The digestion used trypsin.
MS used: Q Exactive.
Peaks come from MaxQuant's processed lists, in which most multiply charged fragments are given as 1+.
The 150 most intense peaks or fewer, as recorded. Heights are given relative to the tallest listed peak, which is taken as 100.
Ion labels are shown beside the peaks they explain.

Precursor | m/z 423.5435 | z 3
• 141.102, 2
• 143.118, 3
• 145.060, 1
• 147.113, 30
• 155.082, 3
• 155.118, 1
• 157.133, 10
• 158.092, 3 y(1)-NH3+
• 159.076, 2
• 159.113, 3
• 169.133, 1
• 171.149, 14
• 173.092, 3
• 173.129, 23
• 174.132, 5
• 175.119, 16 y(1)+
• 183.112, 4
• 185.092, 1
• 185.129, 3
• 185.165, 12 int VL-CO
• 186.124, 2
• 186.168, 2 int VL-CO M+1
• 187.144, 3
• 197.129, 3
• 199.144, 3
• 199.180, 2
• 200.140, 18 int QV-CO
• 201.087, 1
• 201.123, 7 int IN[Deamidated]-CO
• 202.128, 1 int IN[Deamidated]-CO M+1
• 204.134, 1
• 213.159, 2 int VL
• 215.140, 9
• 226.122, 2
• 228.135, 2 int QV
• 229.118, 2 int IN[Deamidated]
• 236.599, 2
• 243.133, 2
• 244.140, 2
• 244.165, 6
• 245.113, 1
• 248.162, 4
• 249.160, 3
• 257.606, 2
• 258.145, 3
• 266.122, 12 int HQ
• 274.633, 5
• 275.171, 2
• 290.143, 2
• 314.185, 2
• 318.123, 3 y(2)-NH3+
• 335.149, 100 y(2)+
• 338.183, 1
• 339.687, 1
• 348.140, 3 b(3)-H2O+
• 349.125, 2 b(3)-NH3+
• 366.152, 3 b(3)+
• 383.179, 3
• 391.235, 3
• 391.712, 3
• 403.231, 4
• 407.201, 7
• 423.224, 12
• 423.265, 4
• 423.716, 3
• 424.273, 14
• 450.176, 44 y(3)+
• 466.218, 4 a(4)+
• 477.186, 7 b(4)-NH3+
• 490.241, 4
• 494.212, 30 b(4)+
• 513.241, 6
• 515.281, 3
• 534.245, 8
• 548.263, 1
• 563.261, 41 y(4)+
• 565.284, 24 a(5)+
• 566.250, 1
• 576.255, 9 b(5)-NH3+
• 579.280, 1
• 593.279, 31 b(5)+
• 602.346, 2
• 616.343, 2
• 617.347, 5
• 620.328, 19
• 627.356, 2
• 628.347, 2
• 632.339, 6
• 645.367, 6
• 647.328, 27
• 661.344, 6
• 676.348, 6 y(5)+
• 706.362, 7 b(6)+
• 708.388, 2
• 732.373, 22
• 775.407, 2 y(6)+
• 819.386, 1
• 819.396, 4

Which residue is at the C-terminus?
R (arginine).

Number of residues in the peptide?
Number of residues: 10.

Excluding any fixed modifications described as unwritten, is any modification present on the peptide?
Yes. Mods: deamidation on N8 and carbamidomethylation on C9.

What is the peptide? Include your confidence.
{"NNHQVLIN[Deamidated]C[Carbamidomethyl]R": 0.99}

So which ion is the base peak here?
You are looking at y(2)+ at m/z 335.149, which corresponds to the last 2 residues (CR), charge 1+.

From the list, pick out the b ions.
b3, b4, b5 and b6.

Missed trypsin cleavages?
No site was missed.